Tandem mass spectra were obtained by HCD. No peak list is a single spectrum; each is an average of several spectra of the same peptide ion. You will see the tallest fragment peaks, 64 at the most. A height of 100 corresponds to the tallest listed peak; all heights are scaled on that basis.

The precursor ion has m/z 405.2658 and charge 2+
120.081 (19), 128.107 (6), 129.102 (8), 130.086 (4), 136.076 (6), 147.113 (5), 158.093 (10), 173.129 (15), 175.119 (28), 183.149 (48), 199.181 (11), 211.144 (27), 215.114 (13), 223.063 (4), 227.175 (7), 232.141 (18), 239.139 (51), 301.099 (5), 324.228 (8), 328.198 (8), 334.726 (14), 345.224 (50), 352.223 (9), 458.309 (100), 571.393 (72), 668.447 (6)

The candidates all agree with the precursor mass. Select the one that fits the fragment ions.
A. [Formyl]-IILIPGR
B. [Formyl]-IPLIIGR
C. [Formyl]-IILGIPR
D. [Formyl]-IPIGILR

B, which is [Formyl]-IPLIIGR. Count of matched b and y ions: 4 for A, 9 for B, 3 for C and 7 for D.

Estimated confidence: almost certain
Labelled peaks:
y4	458.309
y5	571.393
b2	239.139
y3	345.224
y1	175.119
a2	211.144
y2	232.141
y6(2+)	334.726
y2-NH3	215.114
internal LI-CO	199.181
y1-NH3	158.093
b3	352.223
a3	324.228
y3-NH3	328.198
internal LI	227.175
y6	668.447